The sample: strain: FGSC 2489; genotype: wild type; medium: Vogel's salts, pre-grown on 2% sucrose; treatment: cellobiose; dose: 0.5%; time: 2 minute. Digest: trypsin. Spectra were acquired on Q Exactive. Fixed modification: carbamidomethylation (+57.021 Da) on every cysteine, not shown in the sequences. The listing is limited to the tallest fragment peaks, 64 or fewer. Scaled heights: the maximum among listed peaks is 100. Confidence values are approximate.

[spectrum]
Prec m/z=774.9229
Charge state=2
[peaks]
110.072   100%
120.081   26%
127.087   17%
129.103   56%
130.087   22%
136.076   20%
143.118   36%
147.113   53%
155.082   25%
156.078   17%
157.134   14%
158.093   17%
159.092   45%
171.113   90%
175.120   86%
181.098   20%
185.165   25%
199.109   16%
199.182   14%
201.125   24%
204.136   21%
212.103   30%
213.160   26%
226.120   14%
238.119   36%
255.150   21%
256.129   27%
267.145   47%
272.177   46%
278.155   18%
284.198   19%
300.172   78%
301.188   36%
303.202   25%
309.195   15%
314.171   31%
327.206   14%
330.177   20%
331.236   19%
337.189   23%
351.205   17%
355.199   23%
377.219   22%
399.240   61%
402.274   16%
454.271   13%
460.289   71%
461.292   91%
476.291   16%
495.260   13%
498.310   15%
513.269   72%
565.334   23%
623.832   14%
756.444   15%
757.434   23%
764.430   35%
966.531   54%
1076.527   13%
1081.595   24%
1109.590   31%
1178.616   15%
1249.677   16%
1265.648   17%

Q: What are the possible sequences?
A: VALSGSGNVAQYAALK, very high

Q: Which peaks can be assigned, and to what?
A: {"129.103": "y(1)-18", "130.087": "y(1)-17", "136.076": "Y immonium", "143.118": "a(2)", "147.113": "y(1)", "171.113": "b(2)", "284.198": "b(3)", "331.236": "y(3)", "402.274": "y(4)", "565.334": "y(5)", "764.430": "y(7)", "1178.616": "y(12)", "1265.648": "y(13)"}